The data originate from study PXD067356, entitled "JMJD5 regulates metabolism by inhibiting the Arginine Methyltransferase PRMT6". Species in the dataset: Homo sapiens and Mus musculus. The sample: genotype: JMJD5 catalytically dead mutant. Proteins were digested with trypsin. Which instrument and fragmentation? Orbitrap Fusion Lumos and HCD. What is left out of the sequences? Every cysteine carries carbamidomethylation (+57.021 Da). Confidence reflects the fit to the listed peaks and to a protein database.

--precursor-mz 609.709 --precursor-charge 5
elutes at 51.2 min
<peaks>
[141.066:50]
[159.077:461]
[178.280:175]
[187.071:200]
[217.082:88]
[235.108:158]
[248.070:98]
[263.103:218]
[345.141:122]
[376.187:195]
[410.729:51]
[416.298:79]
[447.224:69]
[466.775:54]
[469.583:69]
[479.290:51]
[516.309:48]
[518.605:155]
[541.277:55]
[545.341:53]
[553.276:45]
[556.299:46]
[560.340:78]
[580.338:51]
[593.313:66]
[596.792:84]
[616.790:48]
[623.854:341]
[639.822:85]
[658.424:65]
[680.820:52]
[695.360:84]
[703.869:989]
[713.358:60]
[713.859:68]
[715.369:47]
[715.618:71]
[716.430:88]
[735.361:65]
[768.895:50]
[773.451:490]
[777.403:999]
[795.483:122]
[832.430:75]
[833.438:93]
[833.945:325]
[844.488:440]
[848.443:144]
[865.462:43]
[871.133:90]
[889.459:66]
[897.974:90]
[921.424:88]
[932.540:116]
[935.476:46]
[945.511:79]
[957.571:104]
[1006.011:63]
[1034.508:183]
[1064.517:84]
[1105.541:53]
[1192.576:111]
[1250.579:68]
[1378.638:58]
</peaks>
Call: DASCLFRAISEQLFCSQVHHLEIRK (0.99)
Explained intensity: 62%
Bond coverage: 17 of 24
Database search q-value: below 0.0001
Protein's organism: Homo sapiens
Order taken from the database: D1-A2, S3-C4, F6-A8, S10-E11, I23-K25
Fragment annotation: [(416.30, "y3"), (545.34, "y4"), (658.42, "y5"), (795.48, "y6"), (932.54, "y7"), (466.78, "y7²⁺"), (516.31, "y8²⁺"), (580.34, "y9²⁺"), (623.85, "y10²⁺"), (703.87, "y11²⁺"), (469.58, "y11³⁺"), (777.40, "y12²⁺"), (518.61, "y12³⁺"), (833.95, "y13²⁺"), (556.30, "y13³⁺"), (897.97, "y14²⁺"), (1006.01, "y16²⁺"), (833.44, "y20³⁺"), (871.13, "y21³⁺"), (187.07, "b2"), (921.42, "b8"), (1034.51, "b9"), (1250.58, "b11"), (1378.64, "b12"), (695.36, "y11-NH3²⁺"), (768.90, "y12-NH3²⁺"), (889.46, "y14-NH3²⁺"), (616.79, "b11-H2O²⁺"), (680.82, "b12-H2O²⁺"), (159.08, "a2"), (217.08, "int SE"), (248.07, "int SC"), (345.14, "int SEQ")]
Likely also present: DFLAGGVAAAISK (2+), giving b2 263.10, b3 376.19, b4 447.22, y6 560.34, y8 716.43, y9 773.45, y10 844.49, y11 957.57